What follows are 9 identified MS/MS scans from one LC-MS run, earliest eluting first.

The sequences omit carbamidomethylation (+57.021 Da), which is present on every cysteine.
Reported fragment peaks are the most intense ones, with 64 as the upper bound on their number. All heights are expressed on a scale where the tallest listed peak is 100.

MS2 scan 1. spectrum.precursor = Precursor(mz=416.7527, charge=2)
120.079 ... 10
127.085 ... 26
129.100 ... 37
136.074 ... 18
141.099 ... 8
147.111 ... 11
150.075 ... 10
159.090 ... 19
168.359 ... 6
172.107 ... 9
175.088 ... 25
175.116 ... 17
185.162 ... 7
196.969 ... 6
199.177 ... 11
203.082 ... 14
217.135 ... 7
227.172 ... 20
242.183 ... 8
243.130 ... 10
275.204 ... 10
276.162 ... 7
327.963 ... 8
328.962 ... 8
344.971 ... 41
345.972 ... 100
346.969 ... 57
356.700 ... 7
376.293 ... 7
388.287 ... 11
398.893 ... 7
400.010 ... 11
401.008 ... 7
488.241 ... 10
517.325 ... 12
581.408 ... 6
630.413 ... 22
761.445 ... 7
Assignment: AMIELKK
Confidence in the match: near certain, 99%
Annotation: 129.100 -> y(1)-18, 147.111 -> y(1), 175.088 -> a(2), 203.082 -> b(2), 275.204 -> y(2), 388.287 -> y(3), 517.325 -> y(4), 630.413 -> y(5), 761.445 -> y(6)

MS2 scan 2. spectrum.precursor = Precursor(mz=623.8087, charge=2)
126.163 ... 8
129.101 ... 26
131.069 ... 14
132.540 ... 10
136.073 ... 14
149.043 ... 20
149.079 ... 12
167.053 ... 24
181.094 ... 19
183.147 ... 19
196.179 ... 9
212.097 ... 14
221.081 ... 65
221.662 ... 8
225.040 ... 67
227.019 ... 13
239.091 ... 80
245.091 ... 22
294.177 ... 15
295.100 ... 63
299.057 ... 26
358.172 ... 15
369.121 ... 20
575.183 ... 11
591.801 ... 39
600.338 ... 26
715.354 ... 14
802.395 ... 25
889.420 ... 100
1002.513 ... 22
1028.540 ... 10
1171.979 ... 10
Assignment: M(ox)PISSDLTNPR
Confidence in the match: very likely, 90%
Annotation: 181.094 -> b(2)-64, 245.091 -> b(2), 294.177 -> b(3)-64, 358.172 -> b(3), 591.801 -> p-64^2, 600.338 -> y(5), 715.354 -> y(6), 802.395 -> y(7), 889.420 -> y(8), 1002.513 -> y(9)

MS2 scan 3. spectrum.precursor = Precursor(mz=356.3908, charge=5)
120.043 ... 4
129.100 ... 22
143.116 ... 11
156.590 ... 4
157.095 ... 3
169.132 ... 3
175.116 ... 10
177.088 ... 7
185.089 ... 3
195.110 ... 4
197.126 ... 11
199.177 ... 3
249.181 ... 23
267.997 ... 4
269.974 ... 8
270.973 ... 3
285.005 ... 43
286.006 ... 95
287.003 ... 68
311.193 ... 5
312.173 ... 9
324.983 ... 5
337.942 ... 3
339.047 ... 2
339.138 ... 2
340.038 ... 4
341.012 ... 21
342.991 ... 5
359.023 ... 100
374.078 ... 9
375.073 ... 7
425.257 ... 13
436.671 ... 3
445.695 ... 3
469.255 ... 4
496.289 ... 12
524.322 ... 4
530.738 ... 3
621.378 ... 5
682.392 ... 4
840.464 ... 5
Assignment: GLHYLHSHDPPVIHR
Confidence in the match: very likely, 90%
Annotation: 143.116 -> a(2), 156.590 -> y(2)^2, 175.116 -> y(1), 311.193 -> y(5)^2, 312.173 -> y(2), 425.257 -> y(3), 524.322 -> y(4), 530.738 -> b(9)^2, 621.378 -> y(5)

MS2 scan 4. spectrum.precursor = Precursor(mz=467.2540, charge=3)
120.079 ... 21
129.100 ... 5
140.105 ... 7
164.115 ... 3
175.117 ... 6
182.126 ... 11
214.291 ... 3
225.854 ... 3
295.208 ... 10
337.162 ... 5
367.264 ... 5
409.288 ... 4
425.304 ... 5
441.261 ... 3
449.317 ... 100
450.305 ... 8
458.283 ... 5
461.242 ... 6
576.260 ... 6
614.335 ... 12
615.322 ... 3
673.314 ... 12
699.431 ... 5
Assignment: RLMVNLPDATNR
Confidence in the match: very likely, 90%
Annotation: 175.117 -> y(1), 337.162 -> y(6)^2, 461.242 -> y(4), 576.260 -> y(5), 614.335 -> b(5), 673.314 -> y(6)

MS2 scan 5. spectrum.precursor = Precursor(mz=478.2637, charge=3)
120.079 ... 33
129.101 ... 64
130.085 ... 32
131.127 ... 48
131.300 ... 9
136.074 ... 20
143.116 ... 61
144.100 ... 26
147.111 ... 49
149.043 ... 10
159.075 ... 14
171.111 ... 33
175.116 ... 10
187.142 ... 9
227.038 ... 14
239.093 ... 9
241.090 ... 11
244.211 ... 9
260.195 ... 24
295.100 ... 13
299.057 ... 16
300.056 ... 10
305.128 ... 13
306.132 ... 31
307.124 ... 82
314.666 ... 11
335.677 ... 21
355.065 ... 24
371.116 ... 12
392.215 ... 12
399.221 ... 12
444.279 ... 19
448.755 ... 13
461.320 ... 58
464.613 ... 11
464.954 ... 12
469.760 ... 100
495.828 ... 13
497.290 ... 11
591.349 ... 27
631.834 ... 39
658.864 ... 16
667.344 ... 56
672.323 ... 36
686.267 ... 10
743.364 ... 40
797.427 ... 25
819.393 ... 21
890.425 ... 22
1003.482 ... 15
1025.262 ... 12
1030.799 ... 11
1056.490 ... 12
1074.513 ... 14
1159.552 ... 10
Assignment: VATLRGEDFPSLK
Confidence in the match: very likely, 90%
Annotation: 120.079 -> imm(F), 129.101 -> y(1)-18, 130.085 -> y(1)-17, 143.116 -> a(2), 147.111 -> y(1), 171.111 -> b(2), 260.195 -> y(2), 444.279 -> y(4), 591.349 -> y(5), 631.834 -> y(11)^2, 667.344 -> y(12)^2

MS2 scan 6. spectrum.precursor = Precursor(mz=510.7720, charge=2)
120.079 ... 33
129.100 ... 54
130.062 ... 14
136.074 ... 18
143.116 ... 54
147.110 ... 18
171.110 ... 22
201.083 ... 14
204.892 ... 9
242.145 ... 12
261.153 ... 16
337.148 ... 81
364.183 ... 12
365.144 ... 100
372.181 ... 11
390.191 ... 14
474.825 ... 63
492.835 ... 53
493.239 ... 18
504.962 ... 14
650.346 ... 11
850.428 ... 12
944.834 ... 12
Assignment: GLAEFLENK
Confidence in the match: near certain, 99%
Annotation: 120.079 -> imm(F), 129.100 -> y(1)-18, 143.116 -> a(2), 147.110 -> y(1), 171.110 -> b(2), 242.145 -> b(3), 261.153 -> y(2), 372.181 -> y(3)-18, 390.191 -> y(3), 650.346 -> y(5), 850.428 -> y(7)

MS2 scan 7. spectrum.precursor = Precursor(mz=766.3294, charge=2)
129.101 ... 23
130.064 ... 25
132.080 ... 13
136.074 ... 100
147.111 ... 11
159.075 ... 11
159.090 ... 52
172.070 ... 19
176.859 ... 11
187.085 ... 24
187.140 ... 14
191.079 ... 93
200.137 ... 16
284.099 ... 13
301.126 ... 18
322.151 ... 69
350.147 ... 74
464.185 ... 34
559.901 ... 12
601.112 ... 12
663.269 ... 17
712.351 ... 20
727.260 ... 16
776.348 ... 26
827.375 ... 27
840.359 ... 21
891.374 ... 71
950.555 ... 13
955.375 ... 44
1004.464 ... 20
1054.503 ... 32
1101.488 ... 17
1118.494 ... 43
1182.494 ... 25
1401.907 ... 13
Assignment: YWNIDLEEM(ox)M(ox)R
Confidence in the match: near certain, 99%
Annotation: 136.074 -> imm(Y), 159.090 -> imm(W), 322.151 -> y(2), 350.147 -> b(2), 464.185 -> b(3), 663.269 -> y(5)-64, 727.260 -> y(5), 776.348 -> y(6)-64, 840.359 -> y(6), 891.374 -> y(7)-64, 955.375 -> y(7), 1004.464 -> y(8)-64, 1182.494 -> y(9)

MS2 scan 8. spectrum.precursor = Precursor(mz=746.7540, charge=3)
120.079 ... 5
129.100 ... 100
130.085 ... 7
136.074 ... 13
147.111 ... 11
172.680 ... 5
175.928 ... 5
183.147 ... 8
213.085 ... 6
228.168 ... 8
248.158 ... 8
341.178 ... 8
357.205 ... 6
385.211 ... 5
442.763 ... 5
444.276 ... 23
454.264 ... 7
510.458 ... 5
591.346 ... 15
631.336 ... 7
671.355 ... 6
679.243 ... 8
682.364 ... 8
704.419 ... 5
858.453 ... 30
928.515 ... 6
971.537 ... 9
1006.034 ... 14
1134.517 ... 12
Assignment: KVPDKLLDQSSVSHLFPVTK
Confidence in the match: very likely, 90%
Annotation: 120.079 -> imm(F), 129.100 -> y(1)-18, 130.085 -> y(1)-17, 147.111 -> y(1), 228.168 -> b(2), 248.158 -> y(2), 341.178 -> int(PDK), 444.276 -> y(4), 454.264 -> int(PDKL), 591.346 -> y(5), 682.364 -> int(PDKLLD), 704.419 -> y(6), 928.515 -> y(8), 1006.034 -> y(18)^2

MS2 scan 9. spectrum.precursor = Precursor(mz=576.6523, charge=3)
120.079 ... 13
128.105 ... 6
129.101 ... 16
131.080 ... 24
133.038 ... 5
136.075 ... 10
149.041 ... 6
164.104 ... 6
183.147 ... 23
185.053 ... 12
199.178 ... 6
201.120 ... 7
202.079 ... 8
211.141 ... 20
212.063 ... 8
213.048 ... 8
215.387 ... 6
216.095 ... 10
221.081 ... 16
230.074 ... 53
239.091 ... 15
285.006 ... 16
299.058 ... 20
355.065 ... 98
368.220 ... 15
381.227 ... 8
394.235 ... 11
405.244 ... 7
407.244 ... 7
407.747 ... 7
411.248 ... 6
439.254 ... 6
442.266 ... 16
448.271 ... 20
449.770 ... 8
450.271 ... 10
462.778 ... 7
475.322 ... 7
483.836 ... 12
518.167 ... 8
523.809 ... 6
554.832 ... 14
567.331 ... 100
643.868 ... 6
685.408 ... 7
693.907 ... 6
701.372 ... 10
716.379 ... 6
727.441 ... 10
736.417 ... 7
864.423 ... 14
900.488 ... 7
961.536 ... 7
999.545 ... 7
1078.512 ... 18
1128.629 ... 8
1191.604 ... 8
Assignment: SAGASILEVALKFEHR
Confidence in the match: very likely, 90%
Annotation: 120.079 -> imm(F), 131.080 -> a(2), 216.095 -> b(3), 716.379 -> y(5), 900.488 -> y(7), 1128.629 -> y(9)

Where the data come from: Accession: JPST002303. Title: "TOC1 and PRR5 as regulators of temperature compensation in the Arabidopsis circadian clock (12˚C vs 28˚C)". Material from Arabidopsis thaliana was analysed. Digested with trypsin. Spectra from Orbitrap Exploris 480, fragmentation method HCD.